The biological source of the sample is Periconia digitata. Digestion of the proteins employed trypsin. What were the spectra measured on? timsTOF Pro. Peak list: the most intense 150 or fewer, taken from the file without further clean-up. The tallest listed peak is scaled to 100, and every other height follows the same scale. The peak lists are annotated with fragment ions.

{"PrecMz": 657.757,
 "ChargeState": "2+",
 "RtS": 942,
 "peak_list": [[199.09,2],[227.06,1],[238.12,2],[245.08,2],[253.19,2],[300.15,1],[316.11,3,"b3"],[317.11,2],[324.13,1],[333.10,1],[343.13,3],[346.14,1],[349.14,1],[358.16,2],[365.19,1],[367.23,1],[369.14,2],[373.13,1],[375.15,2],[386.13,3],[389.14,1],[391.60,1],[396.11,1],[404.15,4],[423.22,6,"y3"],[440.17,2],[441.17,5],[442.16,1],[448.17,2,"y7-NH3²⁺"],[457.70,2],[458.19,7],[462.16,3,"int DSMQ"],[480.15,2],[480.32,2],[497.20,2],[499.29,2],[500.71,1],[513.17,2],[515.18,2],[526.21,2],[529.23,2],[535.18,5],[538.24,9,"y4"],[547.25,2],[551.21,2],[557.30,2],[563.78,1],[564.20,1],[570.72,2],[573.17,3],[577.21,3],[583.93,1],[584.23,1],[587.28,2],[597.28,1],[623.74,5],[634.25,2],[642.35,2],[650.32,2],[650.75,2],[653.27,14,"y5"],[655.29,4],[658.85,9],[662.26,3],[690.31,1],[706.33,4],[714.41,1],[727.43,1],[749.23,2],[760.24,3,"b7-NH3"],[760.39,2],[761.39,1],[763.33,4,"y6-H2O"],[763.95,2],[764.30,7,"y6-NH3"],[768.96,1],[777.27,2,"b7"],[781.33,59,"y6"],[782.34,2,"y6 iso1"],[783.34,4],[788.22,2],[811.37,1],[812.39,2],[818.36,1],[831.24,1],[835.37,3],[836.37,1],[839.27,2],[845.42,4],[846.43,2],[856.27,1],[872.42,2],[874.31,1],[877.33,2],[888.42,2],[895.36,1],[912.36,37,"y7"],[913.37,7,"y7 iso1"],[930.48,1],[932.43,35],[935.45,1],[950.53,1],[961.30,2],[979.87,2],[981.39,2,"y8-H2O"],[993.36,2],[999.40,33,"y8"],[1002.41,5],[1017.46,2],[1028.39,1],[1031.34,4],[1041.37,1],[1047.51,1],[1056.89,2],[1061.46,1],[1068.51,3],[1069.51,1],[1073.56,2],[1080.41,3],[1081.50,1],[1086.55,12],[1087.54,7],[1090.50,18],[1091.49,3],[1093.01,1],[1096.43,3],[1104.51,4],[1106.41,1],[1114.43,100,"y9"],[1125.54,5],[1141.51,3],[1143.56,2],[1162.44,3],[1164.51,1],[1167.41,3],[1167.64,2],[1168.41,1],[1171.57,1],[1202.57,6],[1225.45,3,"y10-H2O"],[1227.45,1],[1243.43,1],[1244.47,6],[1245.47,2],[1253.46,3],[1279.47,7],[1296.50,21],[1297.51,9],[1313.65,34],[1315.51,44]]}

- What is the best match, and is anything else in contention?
  AEDSMQDDFEK (confidence 99%)

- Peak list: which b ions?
  b3 and b7.